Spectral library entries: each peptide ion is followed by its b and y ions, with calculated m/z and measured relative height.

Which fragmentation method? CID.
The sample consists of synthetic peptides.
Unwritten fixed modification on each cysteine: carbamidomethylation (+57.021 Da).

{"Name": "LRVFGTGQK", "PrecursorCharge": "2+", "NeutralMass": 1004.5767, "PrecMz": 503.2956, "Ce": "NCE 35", "mzs": [147.1128, 258.6683, 270.1924, 275.1714, 332.1928, 366.2136, 368.7030, 369.2609, 430.2429, 433.2405, 446.7536, 490.2620, 516.3293, 573.3508, 637.3304, 674.3984, 731.4199, 736.3988, 859.4785], "intensities": [6, 9, 16, 2, 11, 14, 1, 8, 4, 6, 5, 16, 24, 13, 14, 33, 40, 30, 100], "label": ["y1", "b4++", "b2", "y2", "y3", "b7++", "y7++", "b3", "b8++", "y4", "y8++", "y5", "b4", "b5", "y6", "b6", "b7", "y7", "b8"]}

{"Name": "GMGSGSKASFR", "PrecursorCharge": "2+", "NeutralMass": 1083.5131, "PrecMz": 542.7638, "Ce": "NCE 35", "mzs": [175.1190, 189.0692, 246.0907, 303.1392, 304.6794, 322.1874, 333.1227, 348.1954, 376.7061, 390.1442, 409.2194, 420.2221, 448.7329, 477.1762, 480.2565, 514.2531, 605.2712, 608.3515, 676.3083, 695.3835, 752.4050, 763.3403, 839.4370, 896.4584, 910.4088], "intensities": [4, 4, 2, 1, 2, 4, 4, 1, 7, 1, 19, 22, 100, 5, 38, 56, 3, 17, 7, 16, 29, 4, 9, 31, 5], "label": ["y1", "b2", "b3", "b7++", "y5++", "y2", "b4", "y6++", "y7++", "b5", "y3", "y8++", "y9++", "b6", "y4", "y10++", "b7", "y5", "b8", "y6", "y7", "b9", "y8", "y9", "b10"]}

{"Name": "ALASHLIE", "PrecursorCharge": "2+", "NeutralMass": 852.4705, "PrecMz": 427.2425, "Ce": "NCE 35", "mzs": [148.0604, 185.1284, 256.1656, 261.1445, 335.1819, 353.7159, 374.2286, 391.7240, 593.3406, 598.3195, 669.3566, 706.4246], "intensities": [37, 20, 4, 4, 6, 13, 2, 4, 9, 8, 64, 100], "label": ["y1", "b2", "b3", "y2", "y6++", "b7++", "y3", "y7++", "b6", "y5", "y6", "b7"]}

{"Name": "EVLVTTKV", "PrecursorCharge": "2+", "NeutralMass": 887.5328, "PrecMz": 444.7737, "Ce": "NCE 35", "mzs": [229.1183, 246.1812, 330.7182, 342.2024, 347.2289, 386.2342, 448.2766, 542.3184, 547.3450, 643.3661, 660.4291, 771.4611], "intensities": [27, 62, 62, 14, 46, 32, 100, 5, 54, 5, 59, 27], "label": ["b2", "y2", "y6++", "b3", "y3", "b7++", "y4", "b5", "y5", "b6", "y6", "b7"]}